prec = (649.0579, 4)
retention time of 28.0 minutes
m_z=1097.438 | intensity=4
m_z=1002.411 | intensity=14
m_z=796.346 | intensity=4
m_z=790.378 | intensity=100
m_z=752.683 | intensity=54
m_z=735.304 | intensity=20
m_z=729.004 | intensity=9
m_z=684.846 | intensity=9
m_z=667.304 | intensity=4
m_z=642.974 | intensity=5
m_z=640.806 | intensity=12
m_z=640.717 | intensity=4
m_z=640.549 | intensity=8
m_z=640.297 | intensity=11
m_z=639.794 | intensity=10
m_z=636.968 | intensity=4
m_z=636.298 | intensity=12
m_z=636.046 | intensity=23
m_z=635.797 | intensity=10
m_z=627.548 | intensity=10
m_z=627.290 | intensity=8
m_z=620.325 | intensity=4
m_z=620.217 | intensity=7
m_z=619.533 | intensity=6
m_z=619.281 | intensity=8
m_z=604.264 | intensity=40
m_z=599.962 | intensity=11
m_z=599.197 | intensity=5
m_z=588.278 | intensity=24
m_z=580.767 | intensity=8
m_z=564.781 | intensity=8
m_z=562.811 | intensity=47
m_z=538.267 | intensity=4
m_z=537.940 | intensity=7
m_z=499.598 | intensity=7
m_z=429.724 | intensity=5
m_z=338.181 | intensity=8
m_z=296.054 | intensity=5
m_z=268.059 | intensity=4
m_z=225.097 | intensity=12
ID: SHLAEEEGEDKEDSRPPTPVSQR, 0.99
PTMs: none | Chemical formula: C106H169N33O43 | Calculated monoisotopic mass: 2592.2052 Da | Mass error: -1.0 ppm | Taxon: Mus musculus | Observed mass: 2592.202 Da | Stretches of unproven order: S1-H2, G8-E9, S14-R23
Fragment matches:
b2: 225.10
b3: 338.18
y13^3: 499.60
y14^3: 537.94
y10^2: 562.81
y16^3: 599.96
b11-H2O^2: 604.26
y11^2: 620.33
y17^3: 642.97
b6: 667.30
y12^2: 684.85
y19^3: 729.00
b13^2: 735.30
y20^3: 752.68
y21^3: 790.38
b7: 796.35
b10: 1097.44

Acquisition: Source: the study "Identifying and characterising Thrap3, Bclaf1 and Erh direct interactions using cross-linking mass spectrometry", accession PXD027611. The origin of the sample is Mus musculus. Conditions of this sample: strain: mouse embryonic stem cells; material: nuclear extract; treatment: DSSO cross-linking; extract: anti-ARID1A immunoprecipitation, high-pH reversed-phase fractionated. Proteins were subjected to digestion with trypsin. Data were collected with CID fragmentation on Orbitrap Fusion Lumos.